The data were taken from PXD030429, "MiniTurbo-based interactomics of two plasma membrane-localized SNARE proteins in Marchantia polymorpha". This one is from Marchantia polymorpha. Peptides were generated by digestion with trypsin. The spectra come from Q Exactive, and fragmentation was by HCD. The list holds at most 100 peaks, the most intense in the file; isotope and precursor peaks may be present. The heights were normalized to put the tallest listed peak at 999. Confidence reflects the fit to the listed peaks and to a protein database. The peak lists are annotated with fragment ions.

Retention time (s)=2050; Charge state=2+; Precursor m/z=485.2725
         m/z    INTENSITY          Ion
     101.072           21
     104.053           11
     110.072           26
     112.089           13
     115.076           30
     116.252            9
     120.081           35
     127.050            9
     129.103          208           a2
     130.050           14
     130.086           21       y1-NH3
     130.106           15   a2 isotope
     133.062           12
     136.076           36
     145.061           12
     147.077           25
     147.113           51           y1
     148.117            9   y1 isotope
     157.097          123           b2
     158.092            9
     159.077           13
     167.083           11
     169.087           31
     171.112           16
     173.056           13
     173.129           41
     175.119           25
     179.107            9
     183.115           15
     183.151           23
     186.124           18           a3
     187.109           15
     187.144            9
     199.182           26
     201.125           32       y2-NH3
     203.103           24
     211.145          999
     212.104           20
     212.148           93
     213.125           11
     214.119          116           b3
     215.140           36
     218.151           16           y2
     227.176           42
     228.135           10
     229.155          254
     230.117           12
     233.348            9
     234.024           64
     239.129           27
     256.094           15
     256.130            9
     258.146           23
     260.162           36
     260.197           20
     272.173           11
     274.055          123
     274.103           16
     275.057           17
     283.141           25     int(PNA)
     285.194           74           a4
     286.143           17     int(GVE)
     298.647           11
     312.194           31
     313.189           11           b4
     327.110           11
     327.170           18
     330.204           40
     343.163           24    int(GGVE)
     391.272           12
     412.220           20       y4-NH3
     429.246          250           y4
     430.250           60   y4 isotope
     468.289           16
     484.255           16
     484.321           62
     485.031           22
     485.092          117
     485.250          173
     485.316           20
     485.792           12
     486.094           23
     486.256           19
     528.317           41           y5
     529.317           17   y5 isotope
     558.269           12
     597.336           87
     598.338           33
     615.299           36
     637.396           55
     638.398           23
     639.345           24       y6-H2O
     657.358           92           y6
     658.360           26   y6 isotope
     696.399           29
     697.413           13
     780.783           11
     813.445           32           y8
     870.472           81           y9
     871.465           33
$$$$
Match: VGGVEVPNAK (0.99)
Mods: none
Formula: C42H72N12O14
Theoretical neutral mass: 968.5291 Da
Mass error: +1.4 ppm
Matched intensity: 30%
Cleavages seen: 8 of 9
Precursor neutral mass: 968.530 Da